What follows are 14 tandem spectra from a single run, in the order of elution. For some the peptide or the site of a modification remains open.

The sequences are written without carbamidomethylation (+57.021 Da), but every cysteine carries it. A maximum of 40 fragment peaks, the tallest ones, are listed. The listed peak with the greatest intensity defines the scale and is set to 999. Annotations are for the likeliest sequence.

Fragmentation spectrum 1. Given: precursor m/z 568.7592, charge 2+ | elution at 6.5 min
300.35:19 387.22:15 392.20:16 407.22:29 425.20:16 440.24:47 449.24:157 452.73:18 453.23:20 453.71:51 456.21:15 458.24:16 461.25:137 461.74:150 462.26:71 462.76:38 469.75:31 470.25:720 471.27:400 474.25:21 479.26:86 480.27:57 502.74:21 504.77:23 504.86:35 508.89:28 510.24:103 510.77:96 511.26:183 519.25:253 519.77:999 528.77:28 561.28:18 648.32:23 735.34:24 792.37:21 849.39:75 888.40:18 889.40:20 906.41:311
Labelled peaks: 474.25 y5, 561.28 y6, 648.32 y7, 735.34 y8, 792.37 y9, 849.39 y10, 425.20 y10^2, 906.41 y11, 453.71 y11^2, 888.40 y11-H2O, 889.40 y11-NH3
Proposed peptide: GGGGGGGSSSNAGGR isolated at M+2
ID confidence: 90%
PTMs: none
Elemental formula: C40H67N19O20
Bonds covered: 7 of 14

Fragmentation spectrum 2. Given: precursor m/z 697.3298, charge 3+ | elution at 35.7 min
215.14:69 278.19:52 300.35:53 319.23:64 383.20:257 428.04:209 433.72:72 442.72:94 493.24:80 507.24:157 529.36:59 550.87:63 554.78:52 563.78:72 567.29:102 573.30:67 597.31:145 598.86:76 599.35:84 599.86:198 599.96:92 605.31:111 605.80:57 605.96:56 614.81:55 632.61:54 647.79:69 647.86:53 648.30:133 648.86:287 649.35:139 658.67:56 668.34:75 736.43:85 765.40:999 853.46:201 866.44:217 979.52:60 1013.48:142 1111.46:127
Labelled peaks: 597.31 y5, 668.34 y6, 765.40 y7, 383.20 y7^2, 866.44 y8, 433.72 y8^2, 979.52 y9, 554.78 y10^2, 1111.46 b10, 442.72 b9-H3PO4^2, 1013.48 b10-H3PO4, 507.24 b10-H3PO4^2, 563.78 b11-H3PO4^2, 215.14 LT internal
Proposed peptide: S(+79.97)PPR(+6.02)EGSQGELTPANSQSR(+6.02)
ID confidence: 65%
Also possible: SPPR(+6.02)EGS(+79.97)QGELTPANSQSR(+6.02) 20%
Too few site-determining ions to place the modification firmly.

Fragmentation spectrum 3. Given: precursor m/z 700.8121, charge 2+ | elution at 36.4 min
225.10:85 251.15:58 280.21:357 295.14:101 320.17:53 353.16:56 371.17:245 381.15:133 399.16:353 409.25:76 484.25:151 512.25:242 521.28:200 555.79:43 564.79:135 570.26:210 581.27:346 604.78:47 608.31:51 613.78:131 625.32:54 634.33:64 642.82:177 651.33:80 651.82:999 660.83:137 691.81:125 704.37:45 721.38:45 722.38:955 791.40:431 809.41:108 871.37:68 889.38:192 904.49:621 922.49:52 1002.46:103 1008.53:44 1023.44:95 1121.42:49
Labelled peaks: 280.21 y2, 409.25 y3, 722.38 y6, 889.38 y7, 1002.46 y8, 570.26 y9^2, 613.78 y10^2, 399.16 b4, 512.25 b5, 1121.42 b10, 704.37 y6-H2O, 791.40 y7-H3PO4, 871.37 y7-H2O, 904.49 y8-H3PO4, 564.79 y10-H3PO4^2, 604.78 y10-H2O^2, 381.15 b4-H2O, 581.27 b6-H3PO4, 1023.44 b10-H3PO4, 371.17 a4, 484.25 a5, 651.82 parent-H3PO4^2, 691.81 parent-H2O^2, 225.10 SH internal, 251.15 HL internal
Proposed peptide: SSSHLS(+79.97)PSEEVR(+6.02)
ID confidence: 99%
PTMs: phosphorylation on S6 and a heavy SILAC label on R12
Elemental formula: C47[13C]6H88N17O25P
Bonds covered: 7 of 11
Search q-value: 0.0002

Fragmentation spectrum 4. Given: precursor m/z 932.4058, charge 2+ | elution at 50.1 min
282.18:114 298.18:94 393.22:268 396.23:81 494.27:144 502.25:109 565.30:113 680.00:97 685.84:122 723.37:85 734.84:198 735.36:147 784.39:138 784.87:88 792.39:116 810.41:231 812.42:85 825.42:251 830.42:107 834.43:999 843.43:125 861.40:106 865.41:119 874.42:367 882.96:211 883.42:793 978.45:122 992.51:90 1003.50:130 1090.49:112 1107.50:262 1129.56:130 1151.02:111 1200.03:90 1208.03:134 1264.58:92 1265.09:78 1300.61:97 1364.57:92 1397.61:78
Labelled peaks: 393.22 y3, 494.27 y4, 565.30 y5, 723.37 y7, 810.41 y8, 1090.49 y10, 298.18 b3, 792.39 y8-H2O, 992.51 y10-H3PO4, 1129.56 y11-H3PO4, 1397.61 y13-H3PO4, 734.84 y14-H3PO4^2, 883.42 parent-H3PO4^2
Proposed peptide: TPVAS(+79.97)THS(+79.97)ISSAATPDR(+6.02)
ID confidence: 65%
Also possible: TPVAST(+79.97)HS(+79.97)ISSAATPDR(+6.02) 25%
Too few site-determining ions to place the modification firmly.

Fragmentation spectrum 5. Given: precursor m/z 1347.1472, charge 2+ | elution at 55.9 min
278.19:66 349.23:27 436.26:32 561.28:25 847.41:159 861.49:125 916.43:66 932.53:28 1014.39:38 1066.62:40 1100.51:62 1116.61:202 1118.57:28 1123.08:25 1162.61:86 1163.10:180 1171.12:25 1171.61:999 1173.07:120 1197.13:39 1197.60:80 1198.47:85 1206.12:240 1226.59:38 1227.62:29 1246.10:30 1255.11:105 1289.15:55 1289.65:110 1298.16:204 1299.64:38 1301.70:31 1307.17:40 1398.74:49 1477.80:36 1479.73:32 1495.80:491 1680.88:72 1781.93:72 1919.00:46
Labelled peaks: 278.19 y2, 349.23 y3, 436.26 y4, 861.49 y8, 932.53 y9, 1116.61 y11, 1301.70 y13, 1398.74 y14, 1495.80 y15, 1680.88 y17, 1781.93 y18, 1919.00 y19, 1123.08 y22^2, 1171.61 y23^2, 1255.11 y24^2, 1477.80 y15-H2O, 1162.61 y23-H2O^2, 1163.10 y23-NH3^2, 1206.12 y24-H3PO4^2, 1246.10 y24-H2O^2, 1100.51 b11-H3PO4, 916.43 b19-H3PO4^2, 1298.16 parent-H3PO4^2, 561.28 PPTQH internal
Proposed peptide: SPS(+79.97)PPTQHTGQPPGQPSAPSQLSAPR(+6.02)
ID confidence: 85%
Also possible: S(+79.97)PSPPTQHTGQPPGQPSAPSQLSAPR(+6.02) 10%
Too few site-determining ions to place the modification firmly.
PTMs: phosphorylation on S3 and a heavy SILAC label on R26
Elemental formula: C105[13C]6H176N35O41P
Bonds covered: 15 of 25

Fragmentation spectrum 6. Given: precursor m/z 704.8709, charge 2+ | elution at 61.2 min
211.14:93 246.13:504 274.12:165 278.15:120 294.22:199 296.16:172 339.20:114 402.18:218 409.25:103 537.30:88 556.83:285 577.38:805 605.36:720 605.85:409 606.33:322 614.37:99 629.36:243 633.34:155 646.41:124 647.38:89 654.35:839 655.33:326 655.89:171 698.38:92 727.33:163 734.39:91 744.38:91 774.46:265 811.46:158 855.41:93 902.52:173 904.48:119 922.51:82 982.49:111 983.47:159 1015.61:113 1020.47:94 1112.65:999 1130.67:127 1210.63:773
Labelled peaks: 294.22 y2, 577.38 y5, 744.38 y6, 1210.63 y10, 654.35 y11^2, 296.16 b3, 409.25 b4, 537.30 b5, 774.46 y7-H3PO4, 855.41 y7-NH3, 902.52 y8-H3PO4, 982.49 y8-H2O, 983.47 y8-NH3, 1015.61 y9-H3PO4, 1112.65 y10-H3PO4, 556.83 y10-H3PO4^2, 605.36 y11-H3PO4^2, 278.15 b3-H2O, 734.39 b7-H3PO4, 655.89 parent-H3PO4^2, 211.14 PL internal, 339.20 PLQ internal
Proposed peptide: TPPLQQS(+79.97)PSVIR(+6.02)
ID confidence: 99%
PTMs: phosphorylation on S7 and a heavy SILAC label on R12
Elemental formula: C52[13C]6H100N17O21P
Bonds covered: 8 of 11
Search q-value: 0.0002

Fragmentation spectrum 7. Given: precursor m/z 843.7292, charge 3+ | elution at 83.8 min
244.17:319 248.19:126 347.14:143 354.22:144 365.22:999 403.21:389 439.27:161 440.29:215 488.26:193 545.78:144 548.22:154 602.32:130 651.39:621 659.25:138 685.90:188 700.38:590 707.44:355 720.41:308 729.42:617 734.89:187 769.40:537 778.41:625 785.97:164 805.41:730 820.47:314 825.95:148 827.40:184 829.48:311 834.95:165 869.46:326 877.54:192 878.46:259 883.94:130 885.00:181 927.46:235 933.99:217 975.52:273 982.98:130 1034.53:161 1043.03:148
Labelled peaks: 365.22 y3, 805.41 y6, 403.21 y6^2, 975.52 y8, 488.26 y8^2, 545.78 y9^2, 602.32 y10^2, 700.38 y12^2, 827.40 y14^2, 883.94 y15^2, 927.46 y16^2, 347.14 b4, 548.22 b6, 707.44 y6-H3PO4, 354.22 y6-H3PO4^2, 877.54 y8-H3PO4, 439.27 y8-H3PO4^2, 651.39 y12-H3PO4^2, 734.89 y13-H3PO4^2, 778.41 y14-H3PO4^2, 834.95 y15-H3PO4^2, 878.46 y16-H3PO4^2, 982.98 y17-NH3^2, 1043.03 y19-H3PO4^2, 659.25 b7-NH3
Proposed peptide: AGMSSNQSISS(+79.97)PVLDAVPR(+6.02)T(+79.97)PSR(+6.02)
ID confidence: 95%
PTMs: phosphorylation on S11, a heavy SILAC label on R19, phosphorylation on T20 and a heavy SILAC label on R23
Elemental formula: C85[13C]12H167N31O41P2S
Bonds covered: 11 of 22

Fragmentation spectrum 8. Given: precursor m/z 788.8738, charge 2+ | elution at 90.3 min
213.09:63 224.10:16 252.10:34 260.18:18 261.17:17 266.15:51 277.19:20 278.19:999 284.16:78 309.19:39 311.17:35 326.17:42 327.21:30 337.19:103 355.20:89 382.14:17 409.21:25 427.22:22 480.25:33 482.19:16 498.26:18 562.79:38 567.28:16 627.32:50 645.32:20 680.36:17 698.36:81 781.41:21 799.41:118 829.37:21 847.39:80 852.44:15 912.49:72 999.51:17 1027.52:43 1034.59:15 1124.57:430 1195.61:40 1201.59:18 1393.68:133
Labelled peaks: 278.19 y2, 480.25 y4, 627.32 y5, 698.36 y6, 799.41 y7, 912.49 y8, 1027.52 y9, 1124.57 y10, 562.79 y10^2, 1195.61 y11, 382.14 b3, 260.18 y2-H2O, 261.17 y2-NH3, 284.16 b3-H3PO4, 355.20 b4-H3PO4, 567.28 b6-H3PO4, 680.36 b7-H3PO4, 781.41 b8-H3PO4, 852.44 b9-H3PO4, 999.51 b10-H3PO4, 1201.59 b12-H3PO4, 213.09 PD internal, 326.17 PDL internal, 427.22 PDLT internal, 498.26 PDLTA internal, 645.32 PDLTAF internal
Proposed peptide: LS(+79.97)TAPDLTAFSDPR(+6.02)
ID confidence: 75%
Also possible: LST(+79.97)APDLTAFSDPR(+6.02) 20%
Too few site-determining ions to place the modification firmly.

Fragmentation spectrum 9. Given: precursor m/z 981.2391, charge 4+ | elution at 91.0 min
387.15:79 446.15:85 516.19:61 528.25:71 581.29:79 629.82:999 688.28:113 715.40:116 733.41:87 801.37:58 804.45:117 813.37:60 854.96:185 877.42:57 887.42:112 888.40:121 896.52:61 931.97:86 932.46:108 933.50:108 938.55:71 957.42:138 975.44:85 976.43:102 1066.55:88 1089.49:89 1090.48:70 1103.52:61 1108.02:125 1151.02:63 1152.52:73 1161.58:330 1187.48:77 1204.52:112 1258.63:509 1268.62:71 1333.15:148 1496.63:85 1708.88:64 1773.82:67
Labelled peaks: 733.41 y6, 804.45 y7, 933.50 y8, 1161.58 y10, 581.29 y10^2, 1258.63 y11, 629.82 y11^2, 1773.82 y16, 887.42 y16^2, 1108.02 y21^2, 715.40 y6-H2O, 1066.55 b20-NH3^2, 387.15 PSSD internal, 516.19 PSSDE internal
Proposed peptide: NS(+79.97)PVTK(+4.03)TPPR(+6.02)DLPTIPGVTSPSSDEPPMEASQSHLR(+6.02)
ID confidence: 40%
Also possible: NSPVTK(+4.03)T(+79.97)PPR(+6.02)DLPTIPGVTSPSSDEPPMEASQSHLR(+6.02) 15%; something unlisted 45%
Too few site-determining ions to place the modification firmly.

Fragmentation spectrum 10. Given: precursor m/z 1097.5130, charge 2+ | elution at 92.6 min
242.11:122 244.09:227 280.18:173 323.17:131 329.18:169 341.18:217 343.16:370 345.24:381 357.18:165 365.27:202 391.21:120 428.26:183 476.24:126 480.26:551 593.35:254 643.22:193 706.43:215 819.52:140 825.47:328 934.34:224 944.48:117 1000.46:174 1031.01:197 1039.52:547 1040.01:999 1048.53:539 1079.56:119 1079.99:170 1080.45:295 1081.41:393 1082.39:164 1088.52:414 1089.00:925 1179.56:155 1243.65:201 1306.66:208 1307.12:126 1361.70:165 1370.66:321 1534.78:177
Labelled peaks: 365.27 y3, 825.47 y7, 1243.65 y11, 1534.78 y13, 1079.56 y10-NH3, 643.22 b5-NH3, 934.34 b7-NH3, 1000.46 b8-H3PO4, 1081.41 b8-NH3, 1048.53 parent-H3PO4^2, 1088.52 parent-H2O^2, 1089.00 parent-NH3^2
Proposed peptide: QR(+6.02)SS(+79.97)DYQFPSSPFTDTLK(+4.03)
ID confidence: 40%
Also possible: QR(+6.02)S(+79.97)SDYQFPSSPFTDTLK(+4.03) 40%; something unlisted 20%
Too few site-determining ions to place the modification firmly.

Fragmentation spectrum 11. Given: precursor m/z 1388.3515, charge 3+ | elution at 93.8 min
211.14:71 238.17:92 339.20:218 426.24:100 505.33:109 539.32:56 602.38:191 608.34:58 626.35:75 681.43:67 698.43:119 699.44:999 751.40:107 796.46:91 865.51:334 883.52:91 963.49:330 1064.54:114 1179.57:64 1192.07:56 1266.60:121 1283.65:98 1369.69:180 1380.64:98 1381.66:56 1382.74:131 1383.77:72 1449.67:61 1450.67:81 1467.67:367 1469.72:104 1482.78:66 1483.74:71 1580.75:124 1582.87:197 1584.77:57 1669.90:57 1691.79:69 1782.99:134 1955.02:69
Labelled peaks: 238.17 y2, 505.33 y5, 602.38 y6, 699.44 y7, 963.49 y9, 1064.54 y10, 1179.57 y11, 1266.60 y12, 1380.64 y13, 1467.67 y14, 1580.75 y15, 539.32 b5, 626.35 b6, 1382.74 b13, 1582.87 b15, 1669.90 b16, 1782.99 b17, 681.43 y7-H2O, 865.51 y9-H3PO4, 1369.69 y14-H3PO4, 1449.67 y14-H2O, 1482.78 y15-H3PO4, 1691.79 y16-NH3, 608.34 b6-H2O, 1483.74 b29-H2O^2, 211.14 PL internal, 339.20 PLQ internal, 426.24 PLQS internal, 1450.67 y14-H2O M+1
Proposed peptide: VTPLQSPIDK(+4.03)PSDSLSIGNGDNSQQISNSDTPS(+79.97)PPPGLSK(+4.03)
ID confidence: 80%
Also possible: VTPLQSPIDK(+4.03)PSDSLSIGNGDNSQQISNSDT(+79.97)PSPPPGLSK(+4.03) 10%
Too few site-determining ions to place the modification firmly.

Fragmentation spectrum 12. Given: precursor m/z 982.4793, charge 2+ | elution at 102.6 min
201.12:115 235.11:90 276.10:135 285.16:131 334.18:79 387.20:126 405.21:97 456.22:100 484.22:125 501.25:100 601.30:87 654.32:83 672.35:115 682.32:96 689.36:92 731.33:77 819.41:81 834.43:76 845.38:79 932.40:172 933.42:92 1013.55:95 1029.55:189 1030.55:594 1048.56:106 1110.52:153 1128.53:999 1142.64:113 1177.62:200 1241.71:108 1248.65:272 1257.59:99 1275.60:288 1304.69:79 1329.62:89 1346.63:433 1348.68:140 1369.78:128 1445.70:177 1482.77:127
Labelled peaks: 731.33 y6, 845.38 y7, 932.40 y8, 1128.53 y10, 1275.60 y11, 1346.63 y12, 1445.70 y13, 285.16 b3, 689.36 b7, 834.43 y8-H3PO4, 1030.55 y10-H3PO4, 1110.52 y10-H2O, 1177.62 y11-H3PO4, 1257.59 y11-H2O, 1248.65 y12-H3PO4, 501.25 b5-H2O, 601.30 b6-NH3, 819.41 b8-NH3, 201.12 IS internal, 235.11 SF internal, 334.18 SFV internal, 405.21 SFVA internal
Proposed peptide: GNISFVAFPVSNTNS(+79.97)PTK(+4.03)
ID confidence: 55%
Also possible: GNISFVAFPVSNTNSPT(+79.97)K(+4.03) 30%; GNISFVAFPVSNT(+79.97)NSPTK(+4.03) 5%
Too few site-determining ions to place the modification firmly.

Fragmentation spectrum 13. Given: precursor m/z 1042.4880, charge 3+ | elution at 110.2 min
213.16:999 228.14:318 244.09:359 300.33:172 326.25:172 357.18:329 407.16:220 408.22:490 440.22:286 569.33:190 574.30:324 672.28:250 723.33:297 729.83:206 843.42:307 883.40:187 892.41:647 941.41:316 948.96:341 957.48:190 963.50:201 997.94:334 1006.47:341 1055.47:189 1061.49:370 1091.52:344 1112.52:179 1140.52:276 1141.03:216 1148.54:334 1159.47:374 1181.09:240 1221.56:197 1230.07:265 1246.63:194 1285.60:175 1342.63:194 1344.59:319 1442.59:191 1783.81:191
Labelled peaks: 408.22 y3, 672.28 y5, 1159.47 y9, 1442.59 y12, 941.41 y16^2, 997.94 y17^2, 1055.47 y18^2, 1140.52 y20^2, 213.16 b2, 326.25 b3, 569.33 b5, 574.30 y5-H3PO4, 1061.49 y9-H3PO4, 1344.59 y12-H3PO4, 729.83 y13-H3PO4^2, 1783.81 y16-H3PO4, 892.41 y16-H3PO4^2, 948.96 y17-H3PO4^2, 1006.47 y18-H3PO4^2, 1091.52 y20-H3PO4^2, 1148.54 y21-H3PO4^2, 1230.07 y22-H3PO4^2, 228.14 LN internal, 244.09 NE internal, 357.18 LNE internal, 407.16 NEY internal, 440.22 PVEN internal
Proposed peptide: VLLNEYNGIDLPVENPADGTR(+6.02)S(+79.97)PS(+79.97)PCK(+4.03)
ID confidence: 90%
Also possible: VLLNEYNGIDLPVENPADGT(+79.97)R(+6.02)SPS(+79.97)PCK(+4.03) 10%
Too few site-determining ions to place the modification firmly.
PTMs: a heavy SILAC label on R21, phosphorylation on S22, phosphorylation on S24 and a SILAC label on K27
Elemental formula: C121[13C]6H201[2H]4N35O50P2S
Bonds covered: 11 of 26

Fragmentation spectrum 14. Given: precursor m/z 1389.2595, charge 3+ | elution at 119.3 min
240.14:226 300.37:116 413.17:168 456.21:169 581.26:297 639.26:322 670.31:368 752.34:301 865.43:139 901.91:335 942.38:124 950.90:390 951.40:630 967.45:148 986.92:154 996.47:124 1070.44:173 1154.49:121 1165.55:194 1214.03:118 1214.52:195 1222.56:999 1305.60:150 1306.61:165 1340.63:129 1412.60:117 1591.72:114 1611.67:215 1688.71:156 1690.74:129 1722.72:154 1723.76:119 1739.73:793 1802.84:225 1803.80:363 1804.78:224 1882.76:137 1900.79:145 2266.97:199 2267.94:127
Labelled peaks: 639.26 y5, 752.34 y6, 865.43 y7, 996.47 y8, 1222.56 y10, 1688.71 y14, 1900.79 y16, 950.90 y16^2, 1214.03 y22^2, 670.31 b6, 967.45 b9, 1611.67 b15, 1739.73 b16, 1305.60 y11-H3PO4, 1802.84 y16-H3PO4, 1882.76 y16-H2O, 901.91 y16-H3PO4^2, 942.38 y16-NH3^2, 240.14 b2-H2O, 1722.72 b16-NH3, 413.17 EPDA internal, 456.21 PAATD internal, 581.26 PDAEPA internal, 951.40 y16^2 M+1, 1214.52 y22^2 M+1, 1306.61 y11-H3PO4 M+1
Proposed peptide: KEPDAEPAEGEEEEAQPAATDAPN(+0.98)GDLT(+79.97)PEMILSMMDR
ID confidence: 90%
PTMs: deamidation on N24 and phosphorylation on T28
Elemental formula: C168H266N43O72PS3
Bonds covered: 11 of 37

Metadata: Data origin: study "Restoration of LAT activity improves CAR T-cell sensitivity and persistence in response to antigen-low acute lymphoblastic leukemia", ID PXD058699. The sample was sourced from Homo sapiens. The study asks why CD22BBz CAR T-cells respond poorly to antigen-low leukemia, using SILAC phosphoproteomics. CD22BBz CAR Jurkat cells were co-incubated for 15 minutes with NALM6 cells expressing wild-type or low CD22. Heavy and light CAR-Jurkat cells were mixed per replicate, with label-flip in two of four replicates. Sample details: strain: Jurkat (CD22BBz CAR clone) co-incubated with NALM6; material: cells; time: 15 min co-incubation; extract: phosphopeptides (TiO2 and Fe-NTA enrichment); fraction: high pH fraction 11. The proteins were cleaved with trypsin. The instrument in this experiment was Q Exactive HF-X; ions were fragmented by HCD.